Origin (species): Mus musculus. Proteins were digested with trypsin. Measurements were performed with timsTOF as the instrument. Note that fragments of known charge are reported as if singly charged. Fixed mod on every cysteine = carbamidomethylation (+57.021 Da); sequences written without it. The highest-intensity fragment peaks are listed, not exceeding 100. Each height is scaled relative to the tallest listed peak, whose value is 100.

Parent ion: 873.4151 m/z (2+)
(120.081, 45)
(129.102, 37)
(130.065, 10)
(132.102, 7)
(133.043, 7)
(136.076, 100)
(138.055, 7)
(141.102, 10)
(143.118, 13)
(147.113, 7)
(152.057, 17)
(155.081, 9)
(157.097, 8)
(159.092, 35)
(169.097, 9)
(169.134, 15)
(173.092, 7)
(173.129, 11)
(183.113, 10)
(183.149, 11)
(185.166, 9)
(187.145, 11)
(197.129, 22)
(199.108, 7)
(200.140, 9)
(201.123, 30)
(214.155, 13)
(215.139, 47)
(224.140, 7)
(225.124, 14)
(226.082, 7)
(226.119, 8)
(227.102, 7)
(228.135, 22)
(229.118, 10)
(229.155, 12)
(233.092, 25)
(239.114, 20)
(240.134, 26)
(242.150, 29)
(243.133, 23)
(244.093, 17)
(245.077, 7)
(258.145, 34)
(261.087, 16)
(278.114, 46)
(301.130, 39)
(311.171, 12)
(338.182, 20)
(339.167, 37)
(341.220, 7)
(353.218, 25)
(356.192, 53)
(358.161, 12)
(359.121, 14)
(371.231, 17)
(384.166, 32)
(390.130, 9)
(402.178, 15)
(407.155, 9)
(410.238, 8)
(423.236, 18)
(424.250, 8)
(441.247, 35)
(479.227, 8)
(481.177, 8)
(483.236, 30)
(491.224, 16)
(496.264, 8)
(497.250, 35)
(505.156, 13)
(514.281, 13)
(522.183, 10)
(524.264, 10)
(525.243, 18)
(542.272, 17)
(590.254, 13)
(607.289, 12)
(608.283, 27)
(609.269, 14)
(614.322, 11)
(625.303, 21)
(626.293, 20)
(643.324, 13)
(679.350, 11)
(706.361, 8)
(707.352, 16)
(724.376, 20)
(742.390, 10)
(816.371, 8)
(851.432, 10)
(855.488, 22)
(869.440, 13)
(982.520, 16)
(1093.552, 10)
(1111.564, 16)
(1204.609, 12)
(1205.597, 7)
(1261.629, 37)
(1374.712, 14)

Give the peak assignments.
m/z 132.102: y1
m/z 136.076: Imm-Y
m/z 261.087: b2-NH3
m/z 278.114: b2
m/z 390.130: b3-NH3
m/z 407.155: b3
m/z 423.236: y4-H2O
m/z 441.247: y4
m/z 505.156: b4-NH3
m/z 522.183: b4
m/z 851.432: y8-H2O
m/z 869.440: y8
m/z 982.520: y9
m/z 1093.552: y10-H2O
m/z 1111.564: y10

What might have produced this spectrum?
YNEDLELEDAIHTAI
Reliability: confident

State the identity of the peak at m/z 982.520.
The ion at m/z 982.520 is y9, corresponding to the last 9 residues (LEDAIHTAI), charge 1+.